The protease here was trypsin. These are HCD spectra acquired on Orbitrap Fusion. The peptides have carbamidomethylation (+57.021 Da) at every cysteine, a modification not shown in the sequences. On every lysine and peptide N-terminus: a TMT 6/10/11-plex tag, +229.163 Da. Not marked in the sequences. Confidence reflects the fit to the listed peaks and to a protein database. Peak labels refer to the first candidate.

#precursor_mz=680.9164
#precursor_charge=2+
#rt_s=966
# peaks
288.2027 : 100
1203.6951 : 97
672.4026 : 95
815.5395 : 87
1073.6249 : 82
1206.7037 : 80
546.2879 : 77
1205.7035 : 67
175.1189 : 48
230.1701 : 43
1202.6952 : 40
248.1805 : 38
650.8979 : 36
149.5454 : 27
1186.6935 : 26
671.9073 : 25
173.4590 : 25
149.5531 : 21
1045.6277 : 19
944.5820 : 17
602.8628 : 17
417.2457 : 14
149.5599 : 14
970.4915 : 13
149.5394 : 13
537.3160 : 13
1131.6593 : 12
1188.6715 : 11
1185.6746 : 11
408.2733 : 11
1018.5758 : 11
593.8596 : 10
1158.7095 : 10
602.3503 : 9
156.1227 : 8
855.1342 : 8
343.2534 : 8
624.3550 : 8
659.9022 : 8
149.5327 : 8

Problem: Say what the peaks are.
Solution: 175.1189 -> y1, 230.1701 -> cleaved tag, 288.2027 -> y2, 343.2534 -> b1, 417.2457 -> y3, 537.3160 -> b5^2, 546.2879 -> y4, 593.8596 -> b6^2, 671.9073 -> prec-H2O^2, 672.4026 -> prec-NH3^2, 815.5395 -> b3, 944.5820 -> b4, 1018.5758 -> y6, 1045.6277 -> a5, 1073.6249 -> b5

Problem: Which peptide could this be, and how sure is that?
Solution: LKDEEIR
Est. probability: 98%